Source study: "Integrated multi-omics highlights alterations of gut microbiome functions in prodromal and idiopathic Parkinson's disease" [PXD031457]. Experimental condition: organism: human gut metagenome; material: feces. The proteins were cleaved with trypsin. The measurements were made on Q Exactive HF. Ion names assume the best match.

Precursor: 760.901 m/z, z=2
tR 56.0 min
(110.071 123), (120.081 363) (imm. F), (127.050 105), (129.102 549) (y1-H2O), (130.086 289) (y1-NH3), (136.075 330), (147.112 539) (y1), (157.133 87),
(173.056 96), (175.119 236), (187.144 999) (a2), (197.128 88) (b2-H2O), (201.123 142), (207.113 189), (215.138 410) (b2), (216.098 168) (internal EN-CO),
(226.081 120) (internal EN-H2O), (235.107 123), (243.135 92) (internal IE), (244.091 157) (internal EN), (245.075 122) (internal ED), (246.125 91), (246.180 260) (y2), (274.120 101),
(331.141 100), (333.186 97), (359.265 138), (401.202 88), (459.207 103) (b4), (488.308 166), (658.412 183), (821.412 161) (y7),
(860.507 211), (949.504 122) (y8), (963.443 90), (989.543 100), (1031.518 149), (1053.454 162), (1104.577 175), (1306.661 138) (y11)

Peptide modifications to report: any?
The answer is no.

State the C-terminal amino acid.
Lysine (K).

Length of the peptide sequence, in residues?
13 residues.

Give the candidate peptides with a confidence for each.
TIEDLKENGQFVK [secure]

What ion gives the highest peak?
m/z 187.144 is assigned as a2, that is, the first 2 residues (TI), charge 1+, minus CO.

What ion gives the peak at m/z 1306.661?
The peak at m/z 1306.661 is assigned to y11, which represents the last 11 residues (EDLKENGQFVK), charge 1+.

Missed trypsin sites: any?
1, after K6.